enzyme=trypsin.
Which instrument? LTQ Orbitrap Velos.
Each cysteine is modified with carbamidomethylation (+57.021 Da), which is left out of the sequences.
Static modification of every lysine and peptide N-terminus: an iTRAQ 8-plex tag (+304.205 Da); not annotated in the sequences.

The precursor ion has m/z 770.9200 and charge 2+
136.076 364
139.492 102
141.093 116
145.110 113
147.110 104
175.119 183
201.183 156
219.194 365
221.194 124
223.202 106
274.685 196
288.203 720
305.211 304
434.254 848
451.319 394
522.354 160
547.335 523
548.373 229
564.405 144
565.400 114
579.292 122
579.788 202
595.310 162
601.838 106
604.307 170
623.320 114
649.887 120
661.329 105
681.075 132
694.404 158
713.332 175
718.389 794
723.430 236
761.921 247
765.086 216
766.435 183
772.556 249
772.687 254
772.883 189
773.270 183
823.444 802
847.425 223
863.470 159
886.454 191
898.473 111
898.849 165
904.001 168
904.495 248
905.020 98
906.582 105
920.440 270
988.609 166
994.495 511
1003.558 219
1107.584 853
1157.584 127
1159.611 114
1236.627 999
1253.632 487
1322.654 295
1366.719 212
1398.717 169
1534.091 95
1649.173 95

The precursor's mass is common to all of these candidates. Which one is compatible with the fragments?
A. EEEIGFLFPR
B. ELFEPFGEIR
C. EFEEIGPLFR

B fits best. b and y ions matched in the spectrum: 4 for A, 12 for B and 4 for C.

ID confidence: 99%
Fragment annotation: 175.119 (y1), 288.203 (y2), 305.211 (intact tag), 434.254 (b1), 547.335 (b2), 604.307 (y5-NH3), 694.404 (b3), 718.389 (y6), 761.921 (precursor-H2O++), 823.444 (b4), 847.425 (y7), 994.495 (y8), 1107.584 (y9), 1253.632 (b8), 1366.719 (b9)